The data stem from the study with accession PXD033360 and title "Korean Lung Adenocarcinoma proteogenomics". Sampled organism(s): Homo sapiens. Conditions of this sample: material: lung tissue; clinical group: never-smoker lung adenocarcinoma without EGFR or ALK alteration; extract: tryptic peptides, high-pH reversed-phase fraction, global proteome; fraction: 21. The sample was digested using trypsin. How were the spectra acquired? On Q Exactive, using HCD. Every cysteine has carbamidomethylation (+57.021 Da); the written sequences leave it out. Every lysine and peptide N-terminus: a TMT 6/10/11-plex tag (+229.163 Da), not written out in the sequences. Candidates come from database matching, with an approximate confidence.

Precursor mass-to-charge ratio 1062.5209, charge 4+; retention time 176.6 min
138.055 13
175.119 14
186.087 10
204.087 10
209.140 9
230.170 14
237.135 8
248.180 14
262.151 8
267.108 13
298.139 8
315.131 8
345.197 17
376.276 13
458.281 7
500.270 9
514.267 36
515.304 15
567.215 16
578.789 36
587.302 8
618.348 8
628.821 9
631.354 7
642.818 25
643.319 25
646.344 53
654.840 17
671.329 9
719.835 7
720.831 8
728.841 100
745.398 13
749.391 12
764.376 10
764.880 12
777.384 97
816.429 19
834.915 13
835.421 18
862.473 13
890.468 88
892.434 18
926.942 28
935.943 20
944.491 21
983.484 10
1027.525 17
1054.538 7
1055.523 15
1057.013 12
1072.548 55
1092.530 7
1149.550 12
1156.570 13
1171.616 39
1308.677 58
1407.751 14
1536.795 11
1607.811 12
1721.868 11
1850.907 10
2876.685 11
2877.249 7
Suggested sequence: DLGMMIHEQGDVIDSIEANVENAEVHVQQANQQLSR
How sure: firm, 99%
Also possible: none
Modifications: only the fixed ones
Mass error: -1.0 ppm
Matched intensity: 88%
Protein: Syntaxin-7 (STX7, O15400)
Protein positions: 191-226
Species: Homo sapiens
Assigned peaks: y1 175.119, internal QG 186.087, internal VH-CO 209.140, intact tag 230.170, internal VH 237.135, y2 262.151, internal HE 267.108, internal EQG 315.131, b1 345.197, b2 458.281, b7++ 514.267, b3 515.304, b8++ 578.789, a4 618.348, y5 631.354, b9++ 642.818, b9++ isotope 643.319, b4 646.344, y11++ 654.840, b10++ 671.329, b11-H2O++ 719.835, b11++ 728.841, y6 745.398, a5 749.391, b5 777.384, y7 816.429, b13++ 834.915, b13++ isotope 835.421, a6 862.473, b6 890.468, b14++ 892.434, b15-H2O++ 926.942, b15++ 935.943, y8 944.491, b16-H2O++ 983.484, b7 1027.525, y9-H2O 1054.538, y9-NH3 1055.523, b17++ 1057.013, y9 1072.548, b18++ 1092.530, b19++ 1149.550, b8 1156.570, y10 1171.616, y11 1308.677, y12 1407.751, y13 1536.795, y14 1607.811, y15 1721.868, y16 1850.907